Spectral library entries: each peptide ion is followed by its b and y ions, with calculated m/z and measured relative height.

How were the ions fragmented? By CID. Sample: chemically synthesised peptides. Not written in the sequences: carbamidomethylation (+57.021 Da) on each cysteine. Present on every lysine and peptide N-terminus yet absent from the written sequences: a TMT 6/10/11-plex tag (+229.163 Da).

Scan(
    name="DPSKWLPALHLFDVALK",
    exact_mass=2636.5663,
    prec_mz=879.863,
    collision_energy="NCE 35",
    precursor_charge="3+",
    ions=[(330.236, 0.01, "y4 2+"), (345.197, 0.14, "b1"), (376.276, 0.31, "y1"), (442.250, 0.02, "b2"), (443.774, 0.03, "b4 2+"), (461.284, 0.02, "y6 2+"), (489.360, 0.17, "y2"), (517.826, 0.03, "y7 2+"), (529.282, 0.05, "b3"), (536.813, 0.12, "b5 2+"), (560.397, 0.21, "y3"), (586.355, 0.10, "y8 2+"), (593.355, 0.24, "b6 2+"), (641.882, 0.06, "b7 2+"), (642.898, 0.11, "y9 2+"), (659.465, 0.28, "y4"), (677.400, 0.24, "b8 2+"), (678.416, 0.15, "y10 2+"), (726.942, 0.13, "y11 2+"), (733.942, 0.36, "b9 2+"), (774.492, 0.26, "y5"), (783.484, 0.09, "y12 2+"), (802.472, 0.59, "b10 2+"), (859.014, 1.00, "b11 2+"), (886.540, 0.02, "b4"), (921.561, 0.44, "y6"), (932.548, 0.18, "b12 2+"), (990.061, 0.62, "b13 2+"), (1034.645, 0.26, "y7"), (1039.596, 0.25, "b14 2+"), (1055.153, 0.04, "y14 2+"), (1072.619, 0.07, "b5"), (1075.114, 0.15, "b15 2+"), (1098.669, 0.02, "y15 2+"), (1131.656, 0.19, "b16 2+"), (1147.195, 0.18, "y16 2+"), (1171.704, 0.17, "y8"), (1185.703, 0.17, "b6"), (1282.756, 0.03, "b7"), (1284.788, 0.03, "y9"), (1353.793, 0.03, "b8"), (1355.825, 0.02, "y10"), (1452.878, 0.09, "y11"), (1466.877, 0.05, "b9"), (1603.936, 0.10, "b10")]
)

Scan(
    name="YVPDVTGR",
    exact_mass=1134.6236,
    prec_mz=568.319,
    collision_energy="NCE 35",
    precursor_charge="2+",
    ions=[(175.119, 0.02, "y1"), (232.140, 0.01, "y2"), (333.188, 0.01, "y3"), (393.234, 0.19, "b1"), (432.257, 1.00, "y4"), (492.302, 0.30, "b2"), (547.283, 0.16, "y5"), (644.336, 0.22, "y6"), (704.382, 0.95, "b4"), (743.405, 0.12, "y7"), (803.450, 0.09, "b5"), (904.498, 0.05, "b6"), (961.519, 0.04, "b7")]
)

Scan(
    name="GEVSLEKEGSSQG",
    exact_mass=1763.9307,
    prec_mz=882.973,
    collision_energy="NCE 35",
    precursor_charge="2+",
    ions=[(416.234, 0.08, "b2"), (515.303, 0.23, "b3"), (564.226, 0.02, "y6"), (601.363, 0.23, "b7 2+"), (602.335, 0.15, "b4"), (625.825, 0.04, "y10 2+"), (665.885, 0.85, "b8 2+"), (694.395, 0.25, "b9 2+"), (715.419, 0.13, "b5"), (737.911, 0.48, "b10 2+"), (739.880, 0.04, "y12 2+"), (781.427, 0.31, "b11 2+"), (844.461, 0.44, "b6"), (845.457, 1.00, "b12 2+"), (921.484, 0.42, "y7"), (1050.526, 0.17, "y8"), (1163.611, 0.10, "y9"), (1201.719, 0.08, "b7"), (1250.643, 0.37, "y10"), (1330.762, 0.06, "b8"), (1349.711, 0.02, "y11")]
)

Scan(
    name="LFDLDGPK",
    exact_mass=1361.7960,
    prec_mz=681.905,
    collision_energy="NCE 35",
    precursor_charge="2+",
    ions=[(343.254, 0.07, "b1"), (376.276, 0.14, "y1"), (437.248, 0.04, "y6 2+"), (473.328, 0.06, "y2"), (490.323, 0.05, "b2"), (530.350, 1.00, "y3"), (605.350, 0.45, "b3"), (645.377, 0.06, "y4"), (718.434, 0.05, "b4"), (758.461, 0.26, "y5"), (833.461, 1.00, "b5"), (873.488, 0.05, "y6"), (890.482, 0.06, "b6"), (1020.556, 0.09, "y7")]
)

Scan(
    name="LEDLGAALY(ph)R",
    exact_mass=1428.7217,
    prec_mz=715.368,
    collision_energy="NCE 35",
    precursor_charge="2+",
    ions=[(343.254, 0.14, "b1"), (418.149, 0.04, "y2"), (472.297, 0.18, "b2"), (531.233, 0.07, "y3"), (544.245, 0.01, "y9 2+"), (587.324, 1.00, "b3"), (602.270, 0.11, "y4"), (673.307, 0.14, "y5"), (700.408, 0.28, "b4"), (730.328, 0.18, "y6"), (757.429, 0.11, "b5"), (828.466, 0.18, "b6"), (843.412, 0.95, "y7"), (899.504, 0.21, "b7"), (958.439, 0.18, "y8"), (1012.588, 0.15, "b8"), (1087.482, 0.08, "y9"), (1255.617, 0.11, "b9")]
)

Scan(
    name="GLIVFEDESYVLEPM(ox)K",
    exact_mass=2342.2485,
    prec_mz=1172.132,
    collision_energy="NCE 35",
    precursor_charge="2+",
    ions=[(376.276, 0.22, "y1"), (400.276, 0.15, "b2"), (513.360, 0.32, "b3"), (523.311, 0.01, "y2"), (612.428, 0.38, "b4"), (620.364, 0.84, "y3"), (749.406, 0.19, "y4"), (759.497, 0.16, "b5"), (862.491, 0.27, "y5"), (888.539, 0.31, "b6"), (915.955, 0.01, "y13 2+"), (961.559, 0.20, "y6"), (1003.566, 0.67, "b7"), (1124.622, 0.12, "y7"), (1132.609, 0.56, "b8"), (1211.654, 0.13, "y8"), (1219.641, 0.24, "b9"), (1340.697, 0.25, "y9"), (1382.704, 0.22, "b10"), (1455.724, 0.11, "y10"), (1481.773, 0.61, "b11"), (1584.766, 0.09, "y11"), (1594.857, 0.42, "b12"), (1723.899, 1.00, "b13"), (1731.835, 0.15, "y12"), (1820.952, 0.01, "b14"), (1830.903, 0.08, "y13"), (1943.987, 0.02, "y14"), (1967.987, 0.02, "b15")]
)

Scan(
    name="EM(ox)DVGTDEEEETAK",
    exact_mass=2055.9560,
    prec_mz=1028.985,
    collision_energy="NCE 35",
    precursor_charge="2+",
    ions=[(359.213, 0.10, "b1"), (376.276, 0.19, "y1"), (447.313, 0.15, "y2"), (506.248, 0.04, "b2"), (548.361, 0.28, "y3"), (590.283, 0.01, "y8 2+"), (621.275, 0.51, "b3"), (669.317, 0.11, "y10 2+"), (677.403, 0.32, "y4"), (720.344, 0.18, "b4"), (776.365, 0.01, "y12 2+"), (777.365, 0.08, "b5"), (806.446, 0.25, "y5"), (849.883, 0.03, "y13 2+"), (878.413, 0.06, "b6"), (935.488, 0.35, "y6"), (993.440, 0.75, "b7"), (1064.531, 1.00, "y7"), (1122.482, 0.08, "b8"), (1179.558, 0.11, "y8"), (1251.525, 0.14, "b9"), (1280.605, 0.15, "y9"), (1337.627, 0.57, "y10"), (1380.567, 0.11, "b10"), (1436.695, 0.99, "y11"), (1509.610, 0.15, "b11"), (1551.722, 0.11, "y12"), (1610.658, 0.07, "b12"), (1681.695, 0.04, "b13"), (1698.758, 0.07, "y13")]
)

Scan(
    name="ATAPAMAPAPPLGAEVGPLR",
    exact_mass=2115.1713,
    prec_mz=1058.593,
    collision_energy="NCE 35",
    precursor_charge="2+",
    ions=[(301.207, 0.02, "b1"), (385.256, 0.01, "y3"), (402.255, 0.13, "b2"), (442.277, 0.02, "y4"), (473.292, 0.31, "b3"), (541.346, 0.08, "y5"), (553.322, 0.04, "y11 2+"), (570.345, 0.02, "b4"), (641.382, 0.16, "b5"), (670.388, 0.02, "y6"), (741.425, 0.01, "y7"), (772.422, 0.38, "b6"), (773.924, 0.10, "y16 2+"), (798.447, 0.04, "y8"), (822.451, 0.02, "y17 2+"), (843.460, 0.60, "b7"), (857.969, 0.02, "y18 2+"), (911.531, 0.01, "y9"), (940.512, 0.03, "b8"), (1008.584, 0.05, "y10"), (1011.549, 0.22, "b9"), (1105.636, 0.34, "y11"), (1108.602, 0.01, "b10"), (1176.674, 0.06, "y12"), (1273.726, 1.00, "y13"), (1318.739, 0.01, "b12"), (1344.763, 0.27, "y14"), (1446.798, 0.01, "b14"), (1475.804, 0.10, "y15"), (1546.841, 0.03, "y16"), (1575.840, 0.04, "b15"), (1643.894, 0.45, "y17"), (1674.909, 0.02, "b16"), (1714.931, 0.05, "y18"), (1815.979, 0.06, "y19"), (1942.067, 0.02, "b19")]
)

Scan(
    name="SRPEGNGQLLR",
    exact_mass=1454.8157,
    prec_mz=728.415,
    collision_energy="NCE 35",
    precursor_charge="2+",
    ions=[(288.203, 0.03, "y2"), (317.202, 0.08, "b1"), (401.287, 0.05, "y3"), (435.735, 0.02, "b6 2+"), (464.246, 0.03, "b7 2+"), (473.303, 0.32, "b2"), (528.275, 0.53, "b8 2+"), (529.346, 0.05, "y4"), (570.356, 0.24, "b3"), (584.817, 0.64, "b9 2+"), (586.367, 0.10, "y5"), (641.359, 0.61, "b10 2+"), (699.399, 0.64, "b4"), (700.410, 0.22, "y6"), (756.420, 0.05, "b5"), (757.432, 0.83, "y7"), (870.463, 0.07, "b6"), (886.474, 0.02, "y8"), (927.485, 0.05, "b7"), (983.527, 1.00, "y9"), (1055.543, 0.14, "b8"), (1168.627, 0.15, "b9"), (1281.711, 0.49, "b10")]
)

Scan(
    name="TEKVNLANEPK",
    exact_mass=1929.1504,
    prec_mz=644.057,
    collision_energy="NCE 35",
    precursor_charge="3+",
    ions=[(376.276, 0.07, "y1"), (409.263, 0.07, "b3 2+"), (458.797, 0.07, "b4 2+"), (460.260, 0.10, "b2"), (473.328, 0.76, "y2"), (515.818, 0.45, "b5 2+"), (572.361, 0.52, "b6 2+"), (602.371, 0.07, "y3"), (607.879, 0.69, "b7 2+"), (664.901, 0.31, "b8 2+"), (716.414, 0.31, "y4"), (729.422, 1.00, "b9 2+"), (735.956, 0.07, "y9 2+"), (787.451, 0.21, "y5"), (800.477, 0.07, "y10 2+"), (900.535, 0.03, "y6"), (1014.578, 0.03, "y7")]
)